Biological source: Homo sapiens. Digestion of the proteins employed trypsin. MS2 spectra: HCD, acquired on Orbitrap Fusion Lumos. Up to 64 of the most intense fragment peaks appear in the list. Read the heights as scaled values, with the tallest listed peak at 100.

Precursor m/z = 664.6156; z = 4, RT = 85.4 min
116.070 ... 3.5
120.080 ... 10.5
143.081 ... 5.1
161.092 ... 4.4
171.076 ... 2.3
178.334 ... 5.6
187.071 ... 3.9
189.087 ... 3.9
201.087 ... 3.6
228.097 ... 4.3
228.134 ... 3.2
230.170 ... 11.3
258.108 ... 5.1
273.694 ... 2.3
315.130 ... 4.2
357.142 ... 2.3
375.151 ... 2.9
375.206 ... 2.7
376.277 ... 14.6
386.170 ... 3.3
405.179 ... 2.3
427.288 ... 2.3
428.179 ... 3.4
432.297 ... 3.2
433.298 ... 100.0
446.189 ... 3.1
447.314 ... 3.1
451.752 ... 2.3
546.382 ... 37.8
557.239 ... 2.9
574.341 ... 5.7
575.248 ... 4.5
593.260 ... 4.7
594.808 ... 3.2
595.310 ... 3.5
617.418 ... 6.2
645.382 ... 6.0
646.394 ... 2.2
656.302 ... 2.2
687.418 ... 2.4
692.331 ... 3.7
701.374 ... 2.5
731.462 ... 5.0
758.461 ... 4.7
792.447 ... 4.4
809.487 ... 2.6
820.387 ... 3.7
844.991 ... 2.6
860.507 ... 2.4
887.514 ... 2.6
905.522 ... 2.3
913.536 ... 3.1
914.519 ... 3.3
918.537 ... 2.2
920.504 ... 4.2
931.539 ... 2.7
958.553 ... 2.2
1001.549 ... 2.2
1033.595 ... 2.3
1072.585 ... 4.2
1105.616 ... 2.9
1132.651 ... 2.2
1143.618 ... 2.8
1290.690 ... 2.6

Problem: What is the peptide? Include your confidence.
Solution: STGEAFVQFASK[TMT6plex]EIAENALGK[TMT6plex]
Confidence: confident, 99%

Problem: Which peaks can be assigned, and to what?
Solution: y1 (376.277), y2 (433.298), y3 (546.382), y3++ (273.694), y4 (617.418), y5 (731.462), y6 (860.507), y7 (931.539), y11++ (809.487), y12++ (844.991), y13++ (918.537), b2 (189.087), b4 (375.151), b5 (446.189), b6 (593.260), b7 (692.331), b8 (820.387), y7-H2O (913.536), y7-NH3 (914.519), y17-NH3++ (1132.651), b2-H2O (171.076), b3-H2O (228.097), b4-H2O (357.142), b5-H2O (428.179), b6-H2O (575.248), a2 (161.092), int(GE) (187.071), int(EA) (201.087), int(VQ) (228.134), int(GEA) (258.108), int(AEN) (315.130), int(FVQ) (375.206), int(AENA) (386.170), int(GEAF) (405.179), int(SK[TMT6plex]E) (574.341), int(ASK[TMT6plex]E) (645.382), imm(F) (120.080), cleaved tag (230.170)